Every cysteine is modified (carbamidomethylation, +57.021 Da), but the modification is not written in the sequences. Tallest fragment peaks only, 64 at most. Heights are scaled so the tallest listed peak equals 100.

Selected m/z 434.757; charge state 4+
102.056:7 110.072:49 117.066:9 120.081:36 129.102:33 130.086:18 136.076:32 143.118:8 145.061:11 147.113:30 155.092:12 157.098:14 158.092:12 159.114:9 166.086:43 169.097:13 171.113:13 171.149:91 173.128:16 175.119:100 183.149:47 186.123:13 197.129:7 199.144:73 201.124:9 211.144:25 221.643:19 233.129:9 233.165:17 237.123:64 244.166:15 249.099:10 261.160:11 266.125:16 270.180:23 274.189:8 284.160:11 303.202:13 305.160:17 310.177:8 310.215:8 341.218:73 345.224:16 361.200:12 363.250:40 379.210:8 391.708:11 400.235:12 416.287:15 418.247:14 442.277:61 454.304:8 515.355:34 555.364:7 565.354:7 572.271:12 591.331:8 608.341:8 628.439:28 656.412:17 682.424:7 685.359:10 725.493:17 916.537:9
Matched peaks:
102.056 → E immonium
110.072 → H immonium
158.092 → y1-NH3
175.119 → y1
221.643 → y4^2+
249.099 → b2-NH3
266.125 → b2
274.189 → y2
341.218 → int(QLV)
345.224 → y3
361.200 → b3-H2O
379.210 → b3
442.277 → y4
555.364 → y5
565.354 → y10^2+
591.331 → b10^2+
Assignment: HQLVEAIRPHLPAVR - very strong, 99%
Mods: none
Matched intensity: 29%
Bonds covered: 8 of 14
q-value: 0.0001
Source protein: PUM-HD domain-containing protein (NCU16560, V5IR29)
Protein positions: 867-881
Order not fixed by the main ion series: H1-Q2, V4-E5, A6-H10

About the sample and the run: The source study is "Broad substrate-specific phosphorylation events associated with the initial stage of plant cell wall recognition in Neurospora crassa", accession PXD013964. The sample is from Neurospora crassa. Experimental condition: strain: FGSC 2489; genotype: wild type; medium: Vogel's salts, pre-grown on 2% sucrose; treatment: glucomannodextrins; dose: 2 mM; time: 2 minute. The digest was prepared with trypsin. The measurements were made on Q Exactive.